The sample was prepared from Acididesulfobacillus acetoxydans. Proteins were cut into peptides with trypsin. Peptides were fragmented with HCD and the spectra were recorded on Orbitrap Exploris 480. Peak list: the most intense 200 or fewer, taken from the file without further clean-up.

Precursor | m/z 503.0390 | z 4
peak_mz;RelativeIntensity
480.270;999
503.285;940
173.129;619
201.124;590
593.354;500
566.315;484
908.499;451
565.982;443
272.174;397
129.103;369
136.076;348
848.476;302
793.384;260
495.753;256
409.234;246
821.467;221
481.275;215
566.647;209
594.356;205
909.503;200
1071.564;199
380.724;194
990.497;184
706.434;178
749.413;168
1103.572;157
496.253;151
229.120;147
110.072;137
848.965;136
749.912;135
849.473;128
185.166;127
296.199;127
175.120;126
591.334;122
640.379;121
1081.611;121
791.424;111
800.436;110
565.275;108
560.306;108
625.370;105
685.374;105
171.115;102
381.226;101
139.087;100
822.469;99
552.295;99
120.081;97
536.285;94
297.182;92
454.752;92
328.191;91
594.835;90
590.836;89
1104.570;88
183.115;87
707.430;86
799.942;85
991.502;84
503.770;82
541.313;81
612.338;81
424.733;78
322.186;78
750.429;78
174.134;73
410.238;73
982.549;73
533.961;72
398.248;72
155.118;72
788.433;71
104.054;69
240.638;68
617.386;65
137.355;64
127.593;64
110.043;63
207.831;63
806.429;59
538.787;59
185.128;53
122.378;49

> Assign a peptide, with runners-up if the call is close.
LSIPTKANLYSDLIAHPR - 0.99

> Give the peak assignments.
y1 (175.120), y2 (272.174), y3 (409.234), y4 (480.270), y4++ (240.638), y5 (593.354), y5++ (297.182), y6 (706.434), y7 (821.467), y8 (908.499), y8++ (454.752), y9 (1071.564), y9++ (536.285), y12++ (685.374), y13++ (749.413), y14++ (799.942), y15++ (848.476), y15+++ (565.982), b2 (201.124), b11++ (594.835), b17+++ (612.338), y14-NH3++ (791.424), b2-H2O (183.115), b3-H2O (296.199), a2 (173.129), int IA (185.128), int DL (229.120), int IAH (322.186), int PTKANL (625.370), imm(H) (110.072), imm(Y) (136.076), a2 M+1 (174.134), y3 M+1 (410.238), y4 M+1 (481.275), y15+++ M+1 (566.315), y15+++ M+2 (566.647), y5 M+1 (594.356), y13++ M+1 (749.912), y14++ M+1 (800.436), y7 M+1 (822.469), y8 M+1 (909.503)